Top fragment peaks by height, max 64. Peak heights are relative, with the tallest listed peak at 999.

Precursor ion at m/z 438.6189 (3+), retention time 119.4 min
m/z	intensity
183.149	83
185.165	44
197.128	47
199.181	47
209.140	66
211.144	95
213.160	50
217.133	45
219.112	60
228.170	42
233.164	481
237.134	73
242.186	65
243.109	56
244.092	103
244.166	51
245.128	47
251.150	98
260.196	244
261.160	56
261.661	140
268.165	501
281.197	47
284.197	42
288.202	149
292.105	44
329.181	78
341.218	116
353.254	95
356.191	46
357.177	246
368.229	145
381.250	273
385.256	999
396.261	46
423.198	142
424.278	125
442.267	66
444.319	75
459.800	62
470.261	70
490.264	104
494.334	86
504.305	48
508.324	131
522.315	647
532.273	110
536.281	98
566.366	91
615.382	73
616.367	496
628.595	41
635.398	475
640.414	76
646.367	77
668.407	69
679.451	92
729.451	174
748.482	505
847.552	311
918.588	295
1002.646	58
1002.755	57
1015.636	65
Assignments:
288.202,y2 +IR
385.256,y3 +P
522.315,y4 +H
261.661,y4 2+
635.398,y5 +I
748.482,y6 +L
847.552,y7 +V
424.278,y7 2+
918.588,y8 +A
459.800,y8 2+
1015.636,y9 +P
508.324,y9 2+
396.261,b4
566.366,b6 +AV
679.451,b7 +L
368.229,y3-NH3
504.305,y4-H2O
281.197,b3-H2O
183.149,internal PI-CO
185.165,internal VL-CO
211.144,internal PI
213.160,internal VL
242.186,internal LK
251.150,internal IH
268.165,internal PAV
284.197,internal AVL
381.250,internal PAVL
494.334,internal PAVLI
Peptide call: GLKPAVLIHPIR, probability 0.99
PTMs: none; Monoisotopic mass: 1312.8343 Da; Precursor mass error: +0.4 ppm; Share of listed intensity explained: 60%; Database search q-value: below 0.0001; From protein: Glutamate--tRNA ligase (gltX, Q9F724); Residues the ladder does not order: G1-K3, I11-R12

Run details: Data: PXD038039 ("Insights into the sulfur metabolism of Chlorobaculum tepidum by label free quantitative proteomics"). Sample organism: Chlorobaculum tepidum TLS. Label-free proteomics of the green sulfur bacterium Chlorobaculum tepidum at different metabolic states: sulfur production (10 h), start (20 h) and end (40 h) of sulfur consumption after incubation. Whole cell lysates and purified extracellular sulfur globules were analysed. Sample conditions: material: whole cell lysate; time: 40 hours post incubation. The digesting enzyme was trypsin. Frag. method: HCD.